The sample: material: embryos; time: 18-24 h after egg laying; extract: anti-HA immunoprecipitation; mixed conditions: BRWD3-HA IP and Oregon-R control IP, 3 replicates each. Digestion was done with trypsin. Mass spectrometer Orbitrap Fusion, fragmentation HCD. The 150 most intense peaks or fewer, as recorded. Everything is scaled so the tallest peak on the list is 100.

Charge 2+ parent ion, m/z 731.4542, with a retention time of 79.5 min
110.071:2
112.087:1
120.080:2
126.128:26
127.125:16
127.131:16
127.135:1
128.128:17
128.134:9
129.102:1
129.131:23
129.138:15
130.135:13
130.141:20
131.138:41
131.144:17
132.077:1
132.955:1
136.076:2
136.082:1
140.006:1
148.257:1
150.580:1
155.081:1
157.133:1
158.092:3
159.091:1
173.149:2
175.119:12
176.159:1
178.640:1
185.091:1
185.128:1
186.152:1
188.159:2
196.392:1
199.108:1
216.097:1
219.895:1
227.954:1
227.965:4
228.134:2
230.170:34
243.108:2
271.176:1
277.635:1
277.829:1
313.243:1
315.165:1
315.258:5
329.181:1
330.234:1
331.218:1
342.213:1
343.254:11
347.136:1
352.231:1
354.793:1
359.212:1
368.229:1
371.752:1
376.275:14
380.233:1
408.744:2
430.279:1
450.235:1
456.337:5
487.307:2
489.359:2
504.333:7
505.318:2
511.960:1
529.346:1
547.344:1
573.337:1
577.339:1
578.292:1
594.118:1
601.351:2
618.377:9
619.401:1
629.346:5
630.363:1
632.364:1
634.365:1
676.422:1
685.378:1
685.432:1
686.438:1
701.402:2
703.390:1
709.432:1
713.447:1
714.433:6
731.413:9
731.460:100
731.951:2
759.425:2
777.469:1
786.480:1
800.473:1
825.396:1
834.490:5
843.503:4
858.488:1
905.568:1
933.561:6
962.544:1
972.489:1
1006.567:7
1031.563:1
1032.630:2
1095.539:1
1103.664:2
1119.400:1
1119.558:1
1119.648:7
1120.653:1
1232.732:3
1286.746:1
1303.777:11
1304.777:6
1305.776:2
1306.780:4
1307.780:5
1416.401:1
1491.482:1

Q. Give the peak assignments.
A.
175.119 y1 +R
430.279 y4 +AAL
529.346 y5 +V
685.432 y7 +GV
786.480 y8 +T
843.503 y9 +G
1006.567 y10 +Y
1119.648 y11 +I
343.254 b1 +(tmt)-L
456.337 b2 +I
619.401 b3 +Y
676.422 b4 +G
777.469 b5 +T
834.490 b6 +G
933.561 b7 +V
1032.630 b8 +V
1103.664 b9 +A
158.092 y1-NH3
271.176 y2-NH3
342.213 y3-NH3
315.258 a1
905.568 a7
216.097 int. GTG
315.165 int. GTGV
112.087 immonium R-NH3
136.076 immonium Y
230.170 cleaved tag
126.128 tag reporter
127.125 tag reporter
127.131 tag reporter
127.135 tag reporter
128.128 tag reporter
128.134 tag reporter
129.131 tag reporter
129.138 tag reporter
130.135 tag reporter
130.141 tag reporter
131.138 tag reporter
131.144 tag reporter
1120.653 y11 M+1

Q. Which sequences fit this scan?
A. (tmt)-LIYGTGVVAALR
Chance of being right: 0.99
Alternatives: none

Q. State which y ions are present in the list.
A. y1, y4, y5, y7, y8, y9, y10 and y11.

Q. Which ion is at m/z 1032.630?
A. Assignment for m/z 1032.630: b8, i.e. the first 8 residues (LIYGTGVV), charge 1+.